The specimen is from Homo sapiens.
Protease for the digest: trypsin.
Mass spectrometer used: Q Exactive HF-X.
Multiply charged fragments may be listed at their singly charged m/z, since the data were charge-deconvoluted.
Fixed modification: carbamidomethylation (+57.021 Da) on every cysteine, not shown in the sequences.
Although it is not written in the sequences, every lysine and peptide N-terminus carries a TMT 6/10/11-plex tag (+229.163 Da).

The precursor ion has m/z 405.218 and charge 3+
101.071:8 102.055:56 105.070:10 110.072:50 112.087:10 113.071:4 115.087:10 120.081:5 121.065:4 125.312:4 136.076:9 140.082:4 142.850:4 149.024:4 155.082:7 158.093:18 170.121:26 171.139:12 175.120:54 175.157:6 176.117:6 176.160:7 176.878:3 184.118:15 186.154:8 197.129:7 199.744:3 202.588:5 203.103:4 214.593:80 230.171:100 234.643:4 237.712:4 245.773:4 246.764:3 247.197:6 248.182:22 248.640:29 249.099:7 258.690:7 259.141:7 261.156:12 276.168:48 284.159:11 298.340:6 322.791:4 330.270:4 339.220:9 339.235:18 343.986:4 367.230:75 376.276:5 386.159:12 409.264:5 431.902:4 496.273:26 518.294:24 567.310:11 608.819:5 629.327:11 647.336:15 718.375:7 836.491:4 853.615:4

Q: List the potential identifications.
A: HEAEIETR 0.98

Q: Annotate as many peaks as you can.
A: 175.120 (y1 +R), 276.168 (y2 +T), 518.294 (y4 +IE), 647.336 (y5 +E), 718.375 (y6 +A), 367.230 (b1 +H), 184.118 (b1++), 496.273 (b2 +E), 248.640 (b2++), 567.310 (b3 +A), 284.159 (b3++), 158.093 (y1-NH3), 259.141 (y2-NH3), 629.327 (y5-H2O), 339.235 (a1), 102.055 (E immonium), 110.072 (H immonium), 112.087 (R-NH3 immonium), 230.171 (intact tag)

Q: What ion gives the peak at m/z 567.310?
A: That peak, m/z 567.310, is b3: the first 3 residues (HEA), charge 1+.